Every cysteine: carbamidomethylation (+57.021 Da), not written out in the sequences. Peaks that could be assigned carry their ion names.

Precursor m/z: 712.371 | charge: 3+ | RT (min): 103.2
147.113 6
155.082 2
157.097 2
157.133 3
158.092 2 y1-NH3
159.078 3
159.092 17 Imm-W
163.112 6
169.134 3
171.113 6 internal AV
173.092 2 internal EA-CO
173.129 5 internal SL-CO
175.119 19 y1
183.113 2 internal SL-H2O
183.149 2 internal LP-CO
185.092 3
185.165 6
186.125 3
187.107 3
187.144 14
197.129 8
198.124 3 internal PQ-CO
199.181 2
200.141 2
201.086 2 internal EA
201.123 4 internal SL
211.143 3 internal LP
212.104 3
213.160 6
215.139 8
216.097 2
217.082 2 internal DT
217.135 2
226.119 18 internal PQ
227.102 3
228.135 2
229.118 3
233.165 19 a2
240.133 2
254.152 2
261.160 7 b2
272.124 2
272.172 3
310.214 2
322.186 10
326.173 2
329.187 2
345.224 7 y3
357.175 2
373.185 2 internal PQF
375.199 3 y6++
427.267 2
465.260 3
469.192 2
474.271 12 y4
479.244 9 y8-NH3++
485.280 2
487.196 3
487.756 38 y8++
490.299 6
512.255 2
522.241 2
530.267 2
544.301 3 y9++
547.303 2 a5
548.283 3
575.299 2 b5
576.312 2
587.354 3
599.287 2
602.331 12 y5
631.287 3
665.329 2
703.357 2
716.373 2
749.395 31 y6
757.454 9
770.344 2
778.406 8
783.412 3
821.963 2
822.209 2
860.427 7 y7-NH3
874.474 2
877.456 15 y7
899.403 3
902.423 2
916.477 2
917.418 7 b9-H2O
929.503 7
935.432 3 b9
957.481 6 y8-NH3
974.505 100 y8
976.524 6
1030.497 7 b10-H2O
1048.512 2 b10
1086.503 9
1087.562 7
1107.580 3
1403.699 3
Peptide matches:
* FIWGAGDTSLLPQFQEAVR [99%]
Chemical formula: C99H147N25O28; Calculated mass: 2134.0847 Da; Intensity explained: 62%; Taxon: Myxococcus xanthus; Order not shown by the fragments: F1-I2, W3-A5, G6-S9, A17-V18

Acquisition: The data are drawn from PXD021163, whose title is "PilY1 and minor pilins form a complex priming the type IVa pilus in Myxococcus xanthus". Origin (species): Myxococcus xanthus DK 1622. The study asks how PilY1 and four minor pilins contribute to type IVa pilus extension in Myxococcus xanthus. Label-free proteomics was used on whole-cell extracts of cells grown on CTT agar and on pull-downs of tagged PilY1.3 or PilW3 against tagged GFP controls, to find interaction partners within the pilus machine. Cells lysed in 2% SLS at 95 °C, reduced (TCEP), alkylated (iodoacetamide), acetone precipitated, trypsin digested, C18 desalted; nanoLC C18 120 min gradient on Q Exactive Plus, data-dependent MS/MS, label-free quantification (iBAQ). The sample: strain: DK1622 derivative. Proteins were proteolysed with trypsin.